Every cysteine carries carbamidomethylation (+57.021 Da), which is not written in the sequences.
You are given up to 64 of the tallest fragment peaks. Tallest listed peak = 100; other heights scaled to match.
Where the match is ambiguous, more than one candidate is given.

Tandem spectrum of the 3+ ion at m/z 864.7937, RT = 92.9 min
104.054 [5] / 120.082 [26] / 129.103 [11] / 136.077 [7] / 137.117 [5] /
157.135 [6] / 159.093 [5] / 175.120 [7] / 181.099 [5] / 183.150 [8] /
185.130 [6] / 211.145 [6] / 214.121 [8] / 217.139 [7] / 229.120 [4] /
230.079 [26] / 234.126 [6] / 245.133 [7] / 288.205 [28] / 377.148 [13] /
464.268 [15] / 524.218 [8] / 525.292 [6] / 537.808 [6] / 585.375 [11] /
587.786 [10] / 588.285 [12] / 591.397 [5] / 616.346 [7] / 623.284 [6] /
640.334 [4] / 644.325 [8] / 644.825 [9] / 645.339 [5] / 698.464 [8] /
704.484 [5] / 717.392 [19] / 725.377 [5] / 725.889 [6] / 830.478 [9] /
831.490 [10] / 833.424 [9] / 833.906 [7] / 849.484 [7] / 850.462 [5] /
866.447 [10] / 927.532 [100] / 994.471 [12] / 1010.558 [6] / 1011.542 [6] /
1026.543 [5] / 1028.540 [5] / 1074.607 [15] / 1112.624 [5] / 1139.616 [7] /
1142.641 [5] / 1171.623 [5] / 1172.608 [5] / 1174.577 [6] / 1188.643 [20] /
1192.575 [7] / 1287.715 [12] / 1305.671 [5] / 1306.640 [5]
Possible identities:
1. N(deam)NFFVEKNPTIVNFPITNVDLR (fair)
2. NN(deam)FFVEKNPTIVNFPITNVDLR (speculative)
Protein match: Ubiquitin carboxyl-terminal hydrolase 39 (USP39, Q53GS9); Observed mass: 2591.359 Da
Peaks accounted for (first sequence):
104.054 [5] ? / 120.082 [26] F immonium / 129.103 [11] ? / 136.077 [7] ? / 137.117 [5] ? /
157.135 [6] ? / 159.093 [5] ? / 175.120 [7] y1+ / 181.099 [5] ? / 183.150 [8] internal PI-CO /
185.130 [6] ? / 211.145 [6] internal PI / 214.121 [8] internal VN / 217.139 [7] ? / 229.120 [4] internal VE /
230.079 [26] b2+ / 234.126 [6] ? / 245.133 [7] ? / 288.205 [28] y2+ / 377.148 [13] b3+ /
464.268 [15] y8++ / 524.218 [8] b4+ / 525.292 [6] ? / 537.808 [6] y9++ / 585.375 [11] ? /
587.786 [10] b10-H2O++ / 588.285 [12] b10-H2O++ iso1 / 591.397 [5] ? / 616.346 [7] y5+ / 623.284 [6] b5+ /
640.334 [4] internal PITNVD / 644.325 [8] b11-H2O++ / 644.825 [9] b11-H2O++ iso1 / 645.339 [5] ? / 698.464 [8] ? /
704.484 [5] ? / 717.392 [19] y6+ / 725.377 [5] ? / 725.889 [6] ? / 830.478 [9] y7+ /
831.490 [10] ? / 833.424 [9] b14++ / 833.906 [7] ? / 849.484 [7] ? / 850.462 [5] ? /
866.447 [10] ? / 927.532 [100] y8+ / 994.471 [12] b8+ / 1010.558 [6] ? / 1011.542 [6] ? /
1026.543 [5] ? / 1028.540 [5] ? / 1074.607 [15] y9+ / 1112.624 [5] ? / 1139.616 [7] ? /
1142.641 [5] ? / 1171.623 [5] y10-NH3+ / 1172.608 [5] ? / 1174.577 [6] ? / 1188.643 [20] y10+ /
1192.575 [7] b10+ / 1287.715 [12] y11+ / 1305.671 [5] ? / 1306.640 [5] ?

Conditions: Organism(s): Homo sapiens. Sample details: extract: whole proteome; method: triplex SILAC (light/medium/heavy), basic reversed-phase fractionation, Q Exactive; silac mix: light DMSO, medium lenalidomide 1 uM, heavy lenalidomide 10 uM; fraction: 21. For digestion, trypsin was used. Acquired with HCD fragmentation.